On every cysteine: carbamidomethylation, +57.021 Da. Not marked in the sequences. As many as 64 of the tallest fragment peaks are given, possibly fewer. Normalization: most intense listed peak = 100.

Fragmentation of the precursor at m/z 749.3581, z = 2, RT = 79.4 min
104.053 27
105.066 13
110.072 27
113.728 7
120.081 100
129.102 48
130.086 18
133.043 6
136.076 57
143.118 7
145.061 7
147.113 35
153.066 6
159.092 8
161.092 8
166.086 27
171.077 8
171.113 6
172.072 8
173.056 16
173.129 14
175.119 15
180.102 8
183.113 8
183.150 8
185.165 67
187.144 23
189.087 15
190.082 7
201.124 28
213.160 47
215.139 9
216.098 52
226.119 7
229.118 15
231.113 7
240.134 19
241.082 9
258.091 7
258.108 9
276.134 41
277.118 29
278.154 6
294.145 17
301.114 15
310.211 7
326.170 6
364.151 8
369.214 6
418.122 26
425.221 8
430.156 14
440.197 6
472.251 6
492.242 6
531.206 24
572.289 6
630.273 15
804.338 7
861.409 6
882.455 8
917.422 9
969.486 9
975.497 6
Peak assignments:
y1+ 147.113
y2+ 278.154
y3+ 425.221
y4+ 572.289
y7+ 882.455
y8+ 969.486
b2+ 173.056
b3+ 301.114
b4+ 430.156
y1-H2O+ 129.102
y1-NH3+ 130.086
a2+ 145.061
imm. M 104.053
imm. F 120.081
Sequence: DGQEVSPNVFFMK
Estimated probability: 99%
Formula: C67H100N16O21S
Error: +3.1 ppm
Intensity explained: 29%
Bonds covered: 9 of 12
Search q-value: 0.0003
Neutral mass: 1496.702 Da

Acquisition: Enzyme used for proteolysis: trypsin. Instrument used: Q Exactive.